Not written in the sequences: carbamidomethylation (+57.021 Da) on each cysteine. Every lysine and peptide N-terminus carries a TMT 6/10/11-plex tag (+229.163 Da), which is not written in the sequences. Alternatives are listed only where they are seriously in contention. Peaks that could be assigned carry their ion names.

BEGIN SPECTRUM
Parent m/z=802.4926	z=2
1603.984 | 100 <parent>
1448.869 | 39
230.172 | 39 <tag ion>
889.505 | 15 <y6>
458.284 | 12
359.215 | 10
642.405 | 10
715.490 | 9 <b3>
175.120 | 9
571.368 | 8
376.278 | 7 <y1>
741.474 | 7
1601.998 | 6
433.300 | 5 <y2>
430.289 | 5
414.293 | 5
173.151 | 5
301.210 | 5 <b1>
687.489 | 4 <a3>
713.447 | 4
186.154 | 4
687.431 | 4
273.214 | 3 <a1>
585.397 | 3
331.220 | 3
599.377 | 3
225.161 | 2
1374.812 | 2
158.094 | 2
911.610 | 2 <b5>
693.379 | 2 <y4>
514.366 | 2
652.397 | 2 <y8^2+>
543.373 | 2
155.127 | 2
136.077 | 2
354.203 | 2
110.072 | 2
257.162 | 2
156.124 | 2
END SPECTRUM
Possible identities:
1. AGKPVMEGK	99%
Mods: only the fixed ones
Taxon: Cupriavidus necator
Neutral mass: 1602.971 Da
Specificity: one end was not made by the enzyme
Residues the ladder does not order: G2-K3, P4-V5, M6-E7

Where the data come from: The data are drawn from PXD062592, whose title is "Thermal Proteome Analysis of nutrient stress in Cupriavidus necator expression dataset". organism=Cupriavidus necator H16. The sample: strain: H16; material: cells. Digestion protease: trypsin. What were the spectra measured on? Q Exactive. Peaks come from MaxQuant's processed lists, in which most multiply charged fragments are given as 1+.